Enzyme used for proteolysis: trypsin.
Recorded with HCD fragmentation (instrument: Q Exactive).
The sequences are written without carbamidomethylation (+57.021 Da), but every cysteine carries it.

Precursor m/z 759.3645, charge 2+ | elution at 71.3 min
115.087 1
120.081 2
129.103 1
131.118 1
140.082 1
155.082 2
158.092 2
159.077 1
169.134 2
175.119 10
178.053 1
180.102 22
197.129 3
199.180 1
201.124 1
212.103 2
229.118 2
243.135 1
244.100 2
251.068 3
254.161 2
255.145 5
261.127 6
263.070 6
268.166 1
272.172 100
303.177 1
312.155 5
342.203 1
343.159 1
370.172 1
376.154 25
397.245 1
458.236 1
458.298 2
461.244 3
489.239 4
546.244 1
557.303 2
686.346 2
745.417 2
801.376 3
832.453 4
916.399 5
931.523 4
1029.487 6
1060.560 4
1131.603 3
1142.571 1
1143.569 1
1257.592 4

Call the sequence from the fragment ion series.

The precursor m/z of 759.3645 at charge 2+ translates to a neutral mass of 1516.714 Da.

y-ion ladder, read starting at the C-terminus, from H2O plus a proton (19.018):
y1 175.119: +156.101 = R
y2 272.172: +97.053 = P
y? 458.236: +186.064 = a gap that fits W, or A + D, or E + G (order open)
y? 557.303: +99.067 = V
y? 686.346: +129.043 = E
y? 801.376: +115.030 = D
y? 916.399: +115.023 = D
y? 1029.487: +113.088 = L/I
y? 1142.571: +113.084 = L/I
y? 1257.592: +115.021 = D
Interval from the last y ion to the full peptide (MH+): 260.13 = a gap that fits L/I + M(+15.99), or P + Y (order open)

The b series is read from the N-terminus and starts from a proton (1.007):
b2 261.127: +260.120 = a gap that fits L/I + M(+15.99), or P + Y (order open)
b3 376.154: +115.027 = D
b4 489.239: +113.085 = L/I

Together the steps give [gap 260.120]DLLDDEV[gap 186.064]PR, with each open stretch written as its mass. Leu and Ile weigh the same, so both are written L.

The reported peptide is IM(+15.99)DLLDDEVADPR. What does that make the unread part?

260.120 = IM(+15.99) (calculated 260.119)
186.064 = AD (calculated 186.064)
Whole peptide: calculated 1516.708 Da, measured 1516.714.

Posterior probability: 0.99
Explained peaks:
* 272.172 = y2
* 376.154 = b3
* 175.119 = y1
* 263.070 = int M(+15.99)D
* 261.127 = b2
* 1029.487 = y9
* 255.145 = y2-NH3
* 916.399 = y8
* 312.155 = b3-CH4SO
* 1257.592 = y11
* 489.239 = b4
* 801.376 = y7
* 461.244 = a4
* 197.129 = b2-CH4SO
* 686.346 = y6
* 557.303 = y5
* 254.161 = y2-H2O
* 229.118 = int DL
* 158.092 = y1-NH3
* 201.124 = int DL-CO
* 370.172 = y3-NH3
* 1143.569 = y10 iso1
* 342.203 = int DLL
* 1142.571 = y10
* 458.236 = y4